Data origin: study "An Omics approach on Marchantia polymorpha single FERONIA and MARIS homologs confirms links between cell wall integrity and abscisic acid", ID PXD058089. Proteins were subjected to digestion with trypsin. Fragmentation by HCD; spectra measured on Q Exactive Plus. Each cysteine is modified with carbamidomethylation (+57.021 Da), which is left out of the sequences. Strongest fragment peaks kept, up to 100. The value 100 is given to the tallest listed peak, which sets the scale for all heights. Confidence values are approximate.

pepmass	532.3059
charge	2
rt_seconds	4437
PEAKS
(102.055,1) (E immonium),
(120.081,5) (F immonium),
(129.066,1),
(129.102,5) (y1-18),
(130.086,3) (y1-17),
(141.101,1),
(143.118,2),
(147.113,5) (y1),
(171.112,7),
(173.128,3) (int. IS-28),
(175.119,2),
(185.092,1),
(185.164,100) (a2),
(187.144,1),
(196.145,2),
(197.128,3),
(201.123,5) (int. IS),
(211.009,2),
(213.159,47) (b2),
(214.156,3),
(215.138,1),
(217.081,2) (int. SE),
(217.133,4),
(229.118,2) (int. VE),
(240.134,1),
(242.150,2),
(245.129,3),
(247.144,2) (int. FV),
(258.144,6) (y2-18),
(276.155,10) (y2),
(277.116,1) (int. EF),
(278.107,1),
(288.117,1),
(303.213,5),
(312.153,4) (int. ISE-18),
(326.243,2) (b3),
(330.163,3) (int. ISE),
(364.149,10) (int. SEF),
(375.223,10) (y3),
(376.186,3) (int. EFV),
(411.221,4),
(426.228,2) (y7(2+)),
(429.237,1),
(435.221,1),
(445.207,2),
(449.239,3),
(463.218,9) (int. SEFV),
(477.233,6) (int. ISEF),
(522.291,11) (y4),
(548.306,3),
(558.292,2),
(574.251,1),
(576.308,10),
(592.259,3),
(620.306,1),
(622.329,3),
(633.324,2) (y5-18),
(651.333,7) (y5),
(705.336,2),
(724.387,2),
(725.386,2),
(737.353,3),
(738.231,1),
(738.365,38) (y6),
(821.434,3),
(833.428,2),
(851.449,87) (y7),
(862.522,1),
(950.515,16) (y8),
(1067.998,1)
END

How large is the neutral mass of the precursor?
The neutral mass is 1062.597 Da, from (m/z − 1.00728) × 2.

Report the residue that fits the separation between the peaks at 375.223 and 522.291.
Here the gap is 147.068, a match for phenylalanine (F) with its residue mass of 147.068.

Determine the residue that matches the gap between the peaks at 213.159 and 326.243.
The separation is 113.084, consistent with leucine or isoleucine (L/I) at residue mass 113.084.

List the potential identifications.
IVISEFVEK
Match probability: 99%

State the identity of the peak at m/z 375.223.
m/z 375.223: y3, the last 3 residues (VEK), charge 1+.

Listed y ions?
y1, y2, y3, y4, y5, y6, y7 and y8.